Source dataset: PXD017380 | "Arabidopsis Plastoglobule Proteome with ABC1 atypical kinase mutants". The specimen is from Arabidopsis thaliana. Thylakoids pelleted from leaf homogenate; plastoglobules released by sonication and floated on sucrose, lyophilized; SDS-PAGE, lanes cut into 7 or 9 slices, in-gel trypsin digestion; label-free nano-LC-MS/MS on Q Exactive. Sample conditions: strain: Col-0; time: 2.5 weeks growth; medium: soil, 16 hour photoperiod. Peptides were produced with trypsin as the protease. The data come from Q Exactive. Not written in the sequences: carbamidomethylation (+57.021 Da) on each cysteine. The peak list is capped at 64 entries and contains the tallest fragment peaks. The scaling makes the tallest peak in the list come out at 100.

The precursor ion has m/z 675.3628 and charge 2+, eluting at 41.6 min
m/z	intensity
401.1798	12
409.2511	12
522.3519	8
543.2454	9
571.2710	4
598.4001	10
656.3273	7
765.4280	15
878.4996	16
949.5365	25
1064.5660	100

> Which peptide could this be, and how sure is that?
- VWDALNELYVK (prob. 0.99)

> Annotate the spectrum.
409.2511 y(3), 765.4280 y(6), 878.4996 y(7), 949.5365 y(8), 1064.5660 y(9), 401.1798 b(3)

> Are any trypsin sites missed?
Missed sites: 0.

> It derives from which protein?
ATP-dependent Clp protease proteolytic subunit 2, mitochondrial (CLPP2, Q9FN42), residues 175 to 185; the same sequence is also encoded elsewhere (other genes: 1).